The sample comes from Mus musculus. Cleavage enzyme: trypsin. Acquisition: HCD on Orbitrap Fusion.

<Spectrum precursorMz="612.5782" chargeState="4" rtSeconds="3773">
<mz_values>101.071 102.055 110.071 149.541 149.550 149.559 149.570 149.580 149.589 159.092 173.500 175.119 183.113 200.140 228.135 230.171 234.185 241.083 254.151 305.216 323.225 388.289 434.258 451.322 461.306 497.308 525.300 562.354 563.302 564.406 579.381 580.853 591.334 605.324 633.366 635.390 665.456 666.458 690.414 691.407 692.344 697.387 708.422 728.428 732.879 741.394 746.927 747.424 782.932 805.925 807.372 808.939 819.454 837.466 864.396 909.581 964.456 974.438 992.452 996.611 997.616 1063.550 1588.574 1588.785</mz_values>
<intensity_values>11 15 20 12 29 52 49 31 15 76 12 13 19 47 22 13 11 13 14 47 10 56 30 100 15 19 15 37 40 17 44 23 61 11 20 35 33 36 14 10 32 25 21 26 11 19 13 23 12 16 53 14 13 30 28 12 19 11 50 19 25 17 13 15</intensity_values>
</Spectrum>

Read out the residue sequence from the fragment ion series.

The precursor's neutral mass is 2446.284 Da, given m/z 612.5782 and charge 4+.

Take water plus a proton (19.018) as the start and read the y series from the C-terminus:
y1 451.322: +432.304 = K(+304.21)
y2 579.381: +128.059 = Q
y3 708.422: +129.041 = E
y4 837.466: +129.044 = E
Remaining mass between the last y ion and MH+: 1609.82 = an open gap

Reading from the N-terminal end, the b series starts at a proton (1.007):
b1 434.258: +433.251 = E with the terminal +304.21
b2 563.302: +129.044 = E
b3 692.344: +129.042 = E
b4 807.372: +115.028 = D
b5 864.396: +57.024 = G
b6 992.452: +128.056 = Q

From b 992.452, y 837.466 and the neutral mass: 618.38 = a gap that may be K(+304.21) + W (this step gives no order)

These steps get as far as [+304.2071]-EEEDGQ(618.38 Da)EEQK[+304.2071], leaving the gaps open.

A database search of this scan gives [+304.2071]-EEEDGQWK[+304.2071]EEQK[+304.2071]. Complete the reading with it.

Gap 618.38 -> WK[+304.2071] (618.381)
Whole peptide: calculated 2446.280 Da, measured 2446.284.

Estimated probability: 99%
Explained peaks: 101.071 imm Q, 102.055 imm E, 159.092 imm W, 305.216 whole tag, 434.258 b_1, 451.322 y_1, 562.354 y_2-NH3, 563.302 b_2, 579.381 y_2, 635.390 y_5^2+, 690.414 y_3-H2O, 692.344 b_3, 708.422 y_3, 728.428 y_6^2+, 805.925 b_8^2+, 807.372 b_4, 819.454 y_4-H2O, 837.466 y_4, 864.396 b_5, 964.456 a_6, 974.438 b_6-H2O, 992.452 b_6